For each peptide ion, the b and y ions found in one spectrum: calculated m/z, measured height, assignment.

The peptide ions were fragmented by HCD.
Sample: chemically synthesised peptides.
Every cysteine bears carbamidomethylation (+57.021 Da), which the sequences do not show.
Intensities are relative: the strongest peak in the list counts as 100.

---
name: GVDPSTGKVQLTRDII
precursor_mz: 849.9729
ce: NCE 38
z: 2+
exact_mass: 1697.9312
mzs: [957.573, 858.504, 1142.689, 157.097, 730.446, 1330.769, 714.414, 1427.822, 592.320, 617.362, 1243.737, 1085.668, 272.124, 516.314, 665.888, 1183.632, 622.372, 543.338, 727.884, 571.848, 132.102]
intensities: [100.0, 85.1, 71.5, 59.1, 39.4, 36.5, 36.3, 35.4, 35.4, 34.0, 30.2, 25.9, 25.7, 12.5, 10.1, 9.6, 6.0, 5.3, 4.8, 4.4, 3.0]
ion: ["y8", "y7", "y10", "b2", "y6", "y12", "y13²⁺", "y13", "b12²⁺", "y5", "y11", "y9", "b3", "y4", "y12²⁺", "b12", "y11²⁺", "y9²⁺", "b14²⁺", "y10²⁺", "y1"]

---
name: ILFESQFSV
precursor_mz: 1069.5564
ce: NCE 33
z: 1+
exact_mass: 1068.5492
mzs: [227.175, 374.244, 503.286, 352.187, 205.118, 718.377, 590.318, 865.445, 480.245]
intensities: [100.0, 34.3, 22.3, 14.6, 14.2, 8.8, 7.4, 6.6, 3.3]
ion: ["b2", "b3", "b4", "y3", "y2", "b6", "b5", "b7", "y4"]

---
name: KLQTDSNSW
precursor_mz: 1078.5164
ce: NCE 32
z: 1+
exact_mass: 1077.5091
mzs: [874.427, 586.320, 205.097, 787.394, 673.352, 370.245, 471.293]
intensities: [100.0, 78.2, 59.7, 43.6, 38.1, 34.8, 26.9]
ion: ["b8", "b5", "y1", "b7", "b6", "b3", "b4"]

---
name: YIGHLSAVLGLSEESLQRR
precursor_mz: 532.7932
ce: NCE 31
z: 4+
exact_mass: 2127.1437
mzs: [587.812, 644.354, 502.760, 175.119, 742.388, 559.302, 841.457, 772.923, 729.407, 394.722, 829.465, 693.889, 671.351, 277.155, 618.006, 584.319, 330.201, 735.385]
intensities: [100.0, 54.9, 31.8, 20.1, 17.7, 17.5, 15.4, 13.5, 7.0, 6.9, 6.8, 6.1, 4.2, 4.0, 3.7, 3.6, 3.1, 3.1]
ion: ["y10²⁺", "y11²⁺", "y8²⁺", "y1", "b7", "y9²⁺", "b8", "y14²⁺", "y13²⁺", "y6²⁺", "y15²⁺", "y12²⁺", "b6", "b2", "y17³⁺", "b5", "y5²⁺", "b14²⁺"]

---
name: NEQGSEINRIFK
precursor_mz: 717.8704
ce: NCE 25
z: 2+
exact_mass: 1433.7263
mzs: [596.328, 1063.589, 294.181, 1141.560, 244.093, 372.151, 660.849, 1288.628, 147.113, 1191.648, 514.741, 790.493, 677.409, 1006.568, 571.283, 919.536, 1028.476, 644.818, 429.173, 407.265, 563.366, 645.247, 532.298, 516.205, 758.332, 872.374]
intensities: [100.0, 72.5, 51.6, 39.3, 38.5, 33.4, 32.3, 31.6, 31.1, 30.3, 24.8, 24.1, 23.1, 16.8, 15.9, 15.0, 10.3, 9.3, 8.7, 8.5, 7.3, 6.4, 4.8, 4.4, 4.2, 1.5]
ion: ["y10²⁺", "y9", "y2", "b10", "b2", "b3", "y11²⁺", "b11", "y1", "y10", "b9²⁺", "y6", "y5", "y8", "b10²⁺", "y7", "b9", "b11²⁺", "b4", "y3", "y4", "b6", "y9²⁺", "b5", "b7", "b8"]

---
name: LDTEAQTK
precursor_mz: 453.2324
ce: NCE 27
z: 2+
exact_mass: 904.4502
mzs: [677.346, 792.373, 229.118, 447.256, 576.299, 330.166, 248.160, 376.219, 147.113, 339.177]
intensities: [100.0, 68.5, 46.0, 33.1, 23.5, 9.4, 7.4, 3.4, 2.9, 2.7]
ion: ["y6", "y7", "b2", "y4", "y5", "b3", "y2", "y3", "y1", "y6²⁺"]

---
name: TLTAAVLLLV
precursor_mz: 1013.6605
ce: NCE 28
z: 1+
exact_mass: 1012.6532
mzs: [670.413, 783.497, 557.329, 896.582, 458.261]
intensities: [100.0, 75.4, 56.3, 55.0, 40.2]
ion: ["b7", "b8", "b6", "b9", "b5"]

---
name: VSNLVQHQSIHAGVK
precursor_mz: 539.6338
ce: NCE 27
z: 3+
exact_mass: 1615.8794
mzs: [759.413, 715.897, 602.333, 658.875, 187.108, 488.770, 552.799, 976.532, 301.151, 414.235, 686.360, 711.415, 839.473, 511.299, 374.240, 1104.591, 147.113, 303.203, 735.894, 624.383, 622.331, 513.303, 256.153, 312.695]
intensities: [100.0, 66.2, 30.0, 18.9, 11.2, 7.3, 6.4, 5.3, 5.1, 4.9, 4.2, 4.0, 3.9, 3.4, 2.8, 2.8, 2.1, 2.0, 1.8, 0.7, 0.6, 0.5, 0.5, 0.4]
ion: ["y14²⁺", "y13²⁺", "y11²⁺", "y12²⁺", "b2", "y9²⁺", "y10²⁺", "y9", "b3", "b4", "b13²⁺", "y7", "y8", "y5", "y4", "y10", "y1", "y3", "b14²⁺", "y6", "b11²⁺", "b5", "y5²⁺", "y6²⁺"]

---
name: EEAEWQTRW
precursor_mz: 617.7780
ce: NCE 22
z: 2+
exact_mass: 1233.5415
mzs: [776.384, 590.305, 976.464, 462.246, 905.426, 259.092, 205.097, 361.198, 459.172, 1030.459, 388.696, 330.130, 488.735, 515.733, 645.251, 453.217, 773.310, 874.358, 553.257, 1105.506]
intensities: [100.0, 78.4, 53.1, 50.0, 33.1, 29.3, 23.1, 22.0, 14.3, 14.3, 11.7, 11.5, 10.7, 10.3, 7.6, 4.4, 4.3, 2.4, 2.3, 1.3]
ion: ["y5", "y4", "y7", "y3", "y6", "b2", "y1", "y2", "b4", "b8", "y5²⁺", "b3", "y7²⁺", "b8²⁺", "b5", "y6²⁺", "b6", "b7", "y8²⁺", "y8"]

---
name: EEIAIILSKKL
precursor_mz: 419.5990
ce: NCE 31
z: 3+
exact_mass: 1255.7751
mzs: [588.408, 701.492, 475.324, 260.197, 351.250, 443.310, 407.792, 885.613, 259.092, 388.292, 814.576, 499.852, 294.708, 443.214, 132.102, 372.177]
intensities: [100.0, 84.7, 64.9, 51.7, 30.8, 27.5, 21.0, 16.4, 16.4, 16.2, 14.2, 10.8, 10.4, 8.8, 7.9, 7.7]
ion: ["y5", "y6", "y4", "y2", "y6²⁺", "y8²⁺", "y7²⁺", "y8", "b2", "y3", "y7", "y9²⁺", "y5²⁺", "b4", "y1", "b3"]

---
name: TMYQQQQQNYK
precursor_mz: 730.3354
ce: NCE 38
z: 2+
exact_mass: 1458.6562
mzs: [233.095, 310.176, 424.219, 147.113, 680.336, 808.395, 552.278, 936.453, 396.159, 1227.575]
intensities: [100.0, 39.5, 36.6, 35.4, 29.2, 26.5, 26.3, 21.6, 16.4, 14.7]
ion: ["b2", "y2", "y3", "y1", "y5", "y6", "y4", "y7", "b3", "y9"]

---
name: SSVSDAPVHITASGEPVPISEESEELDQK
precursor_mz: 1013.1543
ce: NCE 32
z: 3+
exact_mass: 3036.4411
mzs: [1403.654, 1193.517, 702.330, 1438.681, 1634.802, 848.400, 1165.585, 275.171, 993.500, 632.325, 880.416, 390.198, 977.442, 1106.485, 1306.601, 503.282, 1094.548, 761.368, 1252.617, 1599.775, 175.071, 147.113, 768.370, 1095.532, 274.140, 547.236, 361.172, 719.844, 800.391, 1535.734, 1079.524, 1309.638, 644.289, 1502.722, 476.199, 817.905, 743.357, 583.296, 655.323, 751.865, 866.431, 1203.569]
intensities: [100.0, 82.0, 74.8, 56.9, 29.2, 25.7, 25.3, 24.8, 24.4, 21.2, 20.8, 20.4, 19.1, 17.4, 15.9, 15.6, 12.7, 10.3, 10.1, 9.7, 9.2, 9.0, 8.5, 7.6, 7.2, 6.3, 5.4, 5.4, 5.3, 5.2, 4.8, 4.8, 4.6, 4.5, 4.4, 3.7, 3.4, 3.1, 2.7, 2.2, 2.1, 1.9]
ion: ["y12", "y10", "y12²⁺", "b15", "b17", "y7", "b12", "y2", "b10", "y5", "b9", "y3", "y8", "y9", "y11", "y4", "b11", "y6", "b13", "y14", "b2", "y1", "b16²⁺", "b22²⁺", "b3", "b6", "b4", "b15²⁺", "y14²⁺", "b16", "y20²⁺", "b14", "b7", "y13", "b5", "b17²⁺", "b8", "b12²⁺", "b14²⁺", "y13²⁺", "b18²⁺", "b24²⁺"]